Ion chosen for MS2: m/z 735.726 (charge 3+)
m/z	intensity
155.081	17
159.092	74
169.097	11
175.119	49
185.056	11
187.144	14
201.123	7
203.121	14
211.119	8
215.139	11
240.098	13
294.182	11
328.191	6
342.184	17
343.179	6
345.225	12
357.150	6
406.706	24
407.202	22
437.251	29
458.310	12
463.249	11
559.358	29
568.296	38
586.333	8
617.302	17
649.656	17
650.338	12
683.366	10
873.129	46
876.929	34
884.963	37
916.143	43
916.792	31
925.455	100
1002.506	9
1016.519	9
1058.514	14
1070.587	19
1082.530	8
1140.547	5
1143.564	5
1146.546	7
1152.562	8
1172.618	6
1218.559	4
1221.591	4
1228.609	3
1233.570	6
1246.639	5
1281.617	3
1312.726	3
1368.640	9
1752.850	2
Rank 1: ARDVTSVLIDLERQGDVYR
Posterior probability: 90%
Mods: none; Molecular formula: C94H157N29O32; Monoisotopic mass: 2204.1549 Da; Backbone bonds with an ion: 3 of 18; Taxon: Mus musculus; Precursor neutral mass: 2204.156 Da
Peak assignments:
155.081	17	?
159.092	74	?
169.097	11	?
175.119	49	y1+
185.056	11	?
187.144	14	?
201.123	7	?
203.121	14	?
211.119	8	b2-NH3+
215.139	11	?
240.098	13	?
294.182	11	?
328.191	6	?
342.184	17	?
343.179	6	?
345.225	12	?
357.150	6	?
406.706	24	?
407.202	22	?
437.251	29	y3+
458.310	12	?
463.249	11	?
559.358	29	?
568.296	38	y9++
586.333	8	?
617.302	17	y10-NH3++
649.656	17	?
650.338	12	?
683.366	10	?
873.129	46	?
876.929	34	?
884.963	37	b16++
916.143	43	?
916.792	31	?
925.455	100	?
1002.506	9	?
1016.519	9	?
1058.514	14	?
1070.587	19	b10+
1082.530	8	?
1140.547	5	?
1143.564	5	?
1146.546	7	?
1152.562	8	?
1172.618	6	?
1218.559	4	?
1221.591	4	?
1228.609	3	?
1233.570	6	?
1246.639	5	?
1281.617	3	?
1312.726	3	?
1368.640	9	?
1752.850	2	?

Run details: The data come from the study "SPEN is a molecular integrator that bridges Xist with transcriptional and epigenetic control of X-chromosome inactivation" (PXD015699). The origin of the sample is Mus musculus. Conditions of this sample: material: nuclear extract; extract: GFP-trap immunoprecipitate. The protein sample was treated with trypsin for digestion. The mass spectrometer used was Q Exactive HF-X, with HCD as the fragmentation method.